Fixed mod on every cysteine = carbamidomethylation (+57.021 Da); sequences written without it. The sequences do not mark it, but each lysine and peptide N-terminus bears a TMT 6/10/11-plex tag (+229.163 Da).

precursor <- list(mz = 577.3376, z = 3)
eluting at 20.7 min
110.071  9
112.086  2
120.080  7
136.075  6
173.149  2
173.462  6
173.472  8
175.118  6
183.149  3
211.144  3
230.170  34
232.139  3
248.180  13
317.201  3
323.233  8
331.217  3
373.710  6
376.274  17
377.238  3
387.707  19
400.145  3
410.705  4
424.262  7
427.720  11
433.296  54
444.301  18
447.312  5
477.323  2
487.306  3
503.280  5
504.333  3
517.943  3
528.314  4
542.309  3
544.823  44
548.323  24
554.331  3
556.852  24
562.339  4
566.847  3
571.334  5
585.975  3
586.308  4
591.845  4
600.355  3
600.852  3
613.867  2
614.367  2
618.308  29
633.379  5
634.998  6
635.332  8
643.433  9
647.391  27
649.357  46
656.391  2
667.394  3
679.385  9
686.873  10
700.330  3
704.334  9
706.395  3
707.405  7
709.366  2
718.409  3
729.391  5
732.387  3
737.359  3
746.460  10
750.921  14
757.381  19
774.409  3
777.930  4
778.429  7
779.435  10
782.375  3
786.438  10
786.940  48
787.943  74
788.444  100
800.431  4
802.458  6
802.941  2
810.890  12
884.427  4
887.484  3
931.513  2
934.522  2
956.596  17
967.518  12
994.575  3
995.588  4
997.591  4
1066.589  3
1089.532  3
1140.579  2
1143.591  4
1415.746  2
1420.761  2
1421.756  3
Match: SWDRPLVVDGK
Probability: 99%
Modified residues: only the fixed ones | Elemental formula: C73[13C]8H130N18[15N]2O21 | Protein: Elongation factor 1-gamma-like protein (CTHT_0067860, G0SGX0) | Location: 392-402 | Taxon: Chaetomium thermophilum | Neutral mass: 1728.991 Da | Stretches of unproven order: P5-L6
Peak labels: y2 at 433.296; b9²⁺ at 649.357; intact tag at 230.170; b3 at 618.308; y4 at 647.391; y3 at 548.323; y8²⁺ at 556.852; b4-NH3 at 757.381; b4²⁺ at 387.707; y1 at 376.274; y7 at 956.596; b6-NH3 at 967.518; b5-NH3²⁺ at 427.720; y5 at 746.460; y10²⁺ at 707.405; b2 at 503.280; p-H2O³⁺ at 571.334; b8²⁺ at 591.845; b7-NH3 at 1066.589; b1 at 317.201; b7²⁺ at 542.309; b4 at 774.409; y9²⁺ at 614.367; imm(R-NH3) at 112.086

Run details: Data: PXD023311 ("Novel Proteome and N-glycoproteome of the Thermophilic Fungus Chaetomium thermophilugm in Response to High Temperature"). Taxon: Thermochaetoides thermophila. Recorded for this sample: strain: CGMCC 3.17990; material: mycelium; medium: CCM medium; time: 3 days growth; temperature: 30, 50 and 55 °C mixed in one TMT set; fraction: 11. Proteolysis was carried out with trypsin. These are HCD spectra acquired on Q Exactive Plus.